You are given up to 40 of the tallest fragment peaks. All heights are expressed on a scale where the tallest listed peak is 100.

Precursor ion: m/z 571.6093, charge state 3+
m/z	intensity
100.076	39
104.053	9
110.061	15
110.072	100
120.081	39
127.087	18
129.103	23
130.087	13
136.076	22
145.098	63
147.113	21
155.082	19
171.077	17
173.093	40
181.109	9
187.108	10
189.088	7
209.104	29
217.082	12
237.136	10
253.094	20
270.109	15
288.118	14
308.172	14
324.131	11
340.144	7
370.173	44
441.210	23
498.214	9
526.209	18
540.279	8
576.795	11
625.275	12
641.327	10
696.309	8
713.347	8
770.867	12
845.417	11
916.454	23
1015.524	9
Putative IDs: {"ATDAMAHVAGFTVAHDV": 0.99}
Molecular formula: C74H113N21O24S
Calculated mass: 1711.7988 Da
Matched intensity: 77%
Bonds covered: 10 of 16
Residues the ladder does not order: A1-T2, A4-A6, G10-F11, H15-V17
Identified fragments:
- 370.17: y3
- 441.21: y4
- 540.28: y5
- 641.33: y6
- 845.42: y8
- 916.45: y9
- 1015.52: y10
- 576.80: y11^2+
- 713.35: y14^2+
- 770.87: y15^2+
- 173.09: b2
- 288.12: b3
- 100.08: y1-H2O
- 155.08: b2-H2O
- 270.11: b3-H2O
- 145.10: a2
- 181.11: internal AH-CO
- 189.09: internal TD-CO
- 209.10: internal AH
- 217.08: internal TD
- 237.14: internal HV
- 253.09: internal HD
- 308.17: internal AHV
- 324.13: internal AHD
- 340.14: internal MAH
- 104.05: immonium M
- 110.07: immonium H
- 120.08: immonium F

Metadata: Species: Homo sapiens. Which fragmentation method? HCD.